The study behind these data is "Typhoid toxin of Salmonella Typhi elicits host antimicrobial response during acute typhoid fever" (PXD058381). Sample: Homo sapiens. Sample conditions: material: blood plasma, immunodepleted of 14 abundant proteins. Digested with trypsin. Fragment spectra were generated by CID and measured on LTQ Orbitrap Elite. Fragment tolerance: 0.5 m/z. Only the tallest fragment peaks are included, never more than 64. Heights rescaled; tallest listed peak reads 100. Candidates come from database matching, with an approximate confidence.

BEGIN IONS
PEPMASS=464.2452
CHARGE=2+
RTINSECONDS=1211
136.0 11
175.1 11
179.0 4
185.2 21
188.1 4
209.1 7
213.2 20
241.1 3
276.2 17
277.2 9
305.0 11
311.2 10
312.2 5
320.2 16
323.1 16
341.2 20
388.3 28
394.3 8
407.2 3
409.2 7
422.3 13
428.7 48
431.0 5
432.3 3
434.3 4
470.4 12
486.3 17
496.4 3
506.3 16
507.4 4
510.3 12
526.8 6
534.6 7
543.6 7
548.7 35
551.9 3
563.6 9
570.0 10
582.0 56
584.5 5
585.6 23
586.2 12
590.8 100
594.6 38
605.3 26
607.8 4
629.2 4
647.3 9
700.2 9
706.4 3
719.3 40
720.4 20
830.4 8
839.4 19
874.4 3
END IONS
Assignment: AHNVVTMR
Confidence: 99%
Could also be: none close
Theoretical neutral mass: 926.4756 Da | Error: +0.2 ppm | Share of listed intensity explained: 28% | Backbone bonds with an ion: 6 of 7 | Measured neutral mass: 926.476 Da | Order not fixed by the main ion series: T6-M7
Ions assigned:
- 175.1: y1
- 209.1: b2
- 305.0: b3-H2O
- 323.1: b3
- 407.2: y3
- 422.3: b4
- 428.7: y7^2
- 506.3: y4
- 507.4: y4 13C
- 605.3: y5
- 719.3: y6
- 720.4: y6 13C
- 839.4: y7-NH3